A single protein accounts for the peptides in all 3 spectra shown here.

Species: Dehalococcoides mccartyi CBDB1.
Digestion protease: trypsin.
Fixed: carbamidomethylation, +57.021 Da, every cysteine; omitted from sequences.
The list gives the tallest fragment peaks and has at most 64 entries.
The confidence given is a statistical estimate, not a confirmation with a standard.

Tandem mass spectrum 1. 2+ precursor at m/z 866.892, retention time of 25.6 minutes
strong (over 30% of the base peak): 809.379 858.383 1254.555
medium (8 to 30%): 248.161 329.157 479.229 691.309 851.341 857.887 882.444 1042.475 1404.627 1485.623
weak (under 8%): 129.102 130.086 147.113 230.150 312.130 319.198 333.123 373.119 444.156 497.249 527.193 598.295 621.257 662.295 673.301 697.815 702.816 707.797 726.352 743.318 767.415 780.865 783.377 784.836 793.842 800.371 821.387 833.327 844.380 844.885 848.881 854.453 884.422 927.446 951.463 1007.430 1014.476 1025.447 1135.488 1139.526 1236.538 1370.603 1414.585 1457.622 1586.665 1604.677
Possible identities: {"N(+0.98)GRPATQGVCPDCATK": "99%"}
Peak annotations: 809.38 y15^2, 858.38 prec-NH3^2, 1254.56 b12, 479.23 y4, 857.89 prec-H2O^2, 1042.48 b10, 691.31 y6, 882.44 b9, 851.34 y7, 329.16 b3, 248.16 y2, 1404.63 y13, 1485.62 b14, 1586.67 b15, 319.20 y3, 793.84 b15^2, 1007.43 y9, 726.35 b7, 1414.59 b13, 743.32 b14^2, 130.09 y1-NH3, 1236.54 y11, 1139.53 b11, 702.82 y13^2, 800.37 y15-H2O^2, 373.12 int CPD, 230.15 y2-H2O, 129.10 y1-H2O, 854.45 a9, 784.84 b15-H2O^2, 598.30 b6, 147.11 y1, 1014.48 a10, 783.38 b8, 497.25 b5, 1135.49 y10, 1025.45 b10-NH3, 833.33 y7-H2O, 673.30 y6-H2O, 1457.62 a14, 707.80 b13^2, 780.87 y14^2, 444.16 int PDCA, 312.13 b3-NH3, 333.12 int CAT

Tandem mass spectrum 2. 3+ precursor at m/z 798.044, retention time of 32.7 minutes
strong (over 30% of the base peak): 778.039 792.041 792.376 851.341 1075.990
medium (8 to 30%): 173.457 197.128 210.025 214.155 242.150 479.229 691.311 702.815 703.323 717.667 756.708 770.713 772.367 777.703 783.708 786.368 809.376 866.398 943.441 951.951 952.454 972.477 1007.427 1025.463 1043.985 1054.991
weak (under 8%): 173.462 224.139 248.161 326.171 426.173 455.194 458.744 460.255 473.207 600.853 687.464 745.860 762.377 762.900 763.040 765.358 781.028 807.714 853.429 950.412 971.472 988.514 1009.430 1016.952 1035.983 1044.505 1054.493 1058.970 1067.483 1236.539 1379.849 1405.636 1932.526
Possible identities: {"QITM(+15.99)K(+43.01)NGRPATQGVCPDCATK": "90%"}
Peak annotations: 792.38 prec-NH3^3, 792.04 prec-H2O^3, 1075.99 y19^2, 851.34 y7, 866.40 y16^2, 691.31 y6, 214.16 a2, 952.45 y17^2 isotope, 809.38 y15^2, 1007.43 y9, 951.95 y17^2, 479.23 y4, 242.15 b2, 717.67 y19^3, 702.82 y13^2, 943.44 y17-NH3^2, 1025.46 y18^2, 426.17 y7^2, 248.16 y2, 950.41 y8, 971.47 b8-NH3, 473.21 b4-NH3, 1067.48 y19-NH3^2, 326.17 b3-NH3, 1016.95 y18-NH3^2, 224.14 b2-H2O, 1236.54 y11

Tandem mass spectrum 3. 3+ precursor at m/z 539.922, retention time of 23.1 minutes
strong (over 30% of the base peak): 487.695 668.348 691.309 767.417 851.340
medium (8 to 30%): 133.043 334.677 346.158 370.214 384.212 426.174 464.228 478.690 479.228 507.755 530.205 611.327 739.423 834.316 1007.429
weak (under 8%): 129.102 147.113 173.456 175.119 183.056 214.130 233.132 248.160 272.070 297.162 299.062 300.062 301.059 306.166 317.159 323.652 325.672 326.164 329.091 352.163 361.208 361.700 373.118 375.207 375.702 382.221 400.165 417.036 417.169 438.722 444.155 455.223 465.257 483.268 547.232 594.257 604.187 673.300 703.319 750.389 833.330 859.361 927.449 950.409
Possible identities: {"GRPATQGVCPDCATK": "99%"}
Peak annotations: 691.31 y6, 851.34 y7, 668.35 b7, 767.42 b8, 426.17 y7^2, 384.21 b8^2, 334.68 b7^2, 611.33 b6, 346.16 y6^2, 739.42 a8, 464.23 b9^2, 479.23 y4, 133.04 imm C(cam), 1007.43 y9, 834.32 y7-NH3, 375.21 b8-H2O^2, 594.26 y5, 325.67 b7-H2O^2, 483.27 b5, 417.17 y7-H2O^2, 326.16 b7-NH3^2, 927.45 b9, 297.16 b6-H2O^2, 750.39 b8-NH3, 214.13 b2, 306.17 b6^2, 833.33 y7-H2O, 465.26 b5-H2O, 129.10 y1-H2O, 455.22 b9-H2O^2, 375.70 b8-NH3^2, 950.41 y8, 373.12 int CPD, 248.16 y2, 382.22 b4, 147.11 y1, 673.30 y6-H2O, 233.13 b5-H2O^2, 444.16 int PDCA

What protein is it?
DUF5679 domain-containing protein (C1G86_1334, A0A142VBG2).

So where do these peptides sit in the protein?
QITMKNGRPATQGVCPDCATK (19-39), NGRPATQGVCPDCATK (24-39), GRPATQGVCPDCATK (25-39).

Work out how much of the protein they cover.
Sequence coverage is 46% (21 of 46 residues).